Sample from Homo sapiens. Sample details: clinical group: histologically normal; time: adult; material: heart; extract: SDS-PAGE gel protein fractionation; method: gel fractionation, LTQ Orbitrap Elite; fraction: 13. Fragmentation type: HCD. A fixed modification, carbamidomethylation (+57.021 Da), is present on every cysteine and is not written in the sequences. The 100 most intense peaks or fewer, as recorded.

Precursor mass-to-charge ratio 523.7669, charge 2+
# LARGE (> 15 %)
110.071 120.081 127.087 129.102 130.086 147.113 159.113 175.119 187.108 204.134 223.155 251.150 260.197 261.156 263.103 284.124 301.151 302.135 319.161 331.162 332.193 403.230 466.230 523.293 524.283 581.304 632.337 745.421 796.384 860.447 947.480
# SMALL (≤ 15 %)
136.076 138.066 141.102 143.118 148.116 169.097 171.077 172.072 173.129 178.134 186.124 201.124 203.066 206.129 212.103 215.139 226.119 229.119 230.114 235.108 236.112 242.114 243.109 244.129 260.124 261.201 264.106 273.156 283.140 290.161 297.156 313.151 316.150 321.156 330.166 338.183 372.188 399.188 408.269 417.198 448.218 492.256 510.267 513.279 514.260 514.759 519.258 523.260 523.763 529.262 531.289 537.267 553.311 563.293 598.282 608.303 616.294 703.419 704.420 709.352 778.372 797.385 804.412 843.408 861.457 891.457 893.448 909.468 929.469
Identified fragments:
mz,ion
147.113,y1
204.134,y2
319.161,y3
466.230,y4
537.267,y5
608.303,y6
709.352,y7
796.384,y8
909.468,y9
251.150,b2
338.183,b3
510.267,b5
581.304,b6
129.102,y1-18
130.086,y1-17
186.124,y2-18
187.108,y2-17
301.151,y3-18
302.135,y3-17
448.218,y4-18
778.372,y8-18
891.457,y9-18
492.256,b5-18
563.293,b6-18
223.155,a2
553.311,a6
523.763,parent^2
173.129,int LS-28
201.124,int LS
226.119,int TAA-18
235.108,int FN(+0.98)-28
242.114,int STA-18
244.129,int TAA
260.124,int STA
263.103,int FN(+0.98)
331.162,int STAA
110.071,immonium H
120.081,immonium F
148.116,y1 13C
797.385,y8 13C
Sequence: HLSTAAFN(+0.98)GK
Confidence in the match: 99%
Molecular formula: C46H71N13O15 | Bonds covered: 9 of 9 | Protein match: Ubiquinone biosynthesis monooxygenase COQ6, mitochondrial (COQ6, Q9Y2Z9) | Position in protein: 392-401 | Order not fixed by the main ion series: none